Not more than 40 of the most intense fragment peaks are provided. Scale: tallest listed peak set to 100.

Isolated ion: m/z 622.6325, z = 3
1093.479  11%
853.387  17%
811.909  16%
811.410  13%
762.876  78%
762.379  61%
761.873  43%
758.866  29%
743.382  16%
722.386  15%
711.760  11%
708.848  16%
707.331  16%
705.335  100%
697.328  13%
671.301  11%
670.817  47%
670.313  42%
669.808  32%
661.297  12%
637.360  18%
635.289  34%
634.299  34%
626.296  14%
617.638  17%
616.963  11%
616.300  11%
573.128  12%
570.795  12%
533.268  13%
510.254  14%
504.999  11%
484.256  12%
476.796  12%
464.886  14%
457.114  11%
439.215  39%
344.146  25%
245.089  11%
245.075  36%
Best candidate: EDVIAATFNMERNEAR (0.90)
Modified residues: none; Calculated mass: 1864.8738 Da; Mass error: +1.0 ppm; Cleavages seen: 5 of 15; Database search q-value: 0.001; Protein match: Legumin A-like (LOC101489278, A0A1S2XSB9); Residues: 480-495; Termini: one end was not made by the enzyme; Order not fixed by the main ion series: E1-D2, T7-R16
Peak annotations: 705.335 -> y12^2 | 762.876 -> y13^2+2i | 762.379 -> y13^2+i | 670.817 -> y11^2+2i | 761.873 -> y13^2 | 670.313 -> y11^2+i | 439.215 -> b4-18 | 245.075 -> b2 | 634.299 -> y10^2 | 669.808 -> y11^2 | 344.146 -> b3 | 811.909 -> y14^2+i | 510.254 -> b5-18 | 811.410 -> y14^2 | 661.297 -> y11-17^2 | 616.963 -> parent-17^3

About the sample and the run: The experiment used timsTOF Pro as its mass spectrometer.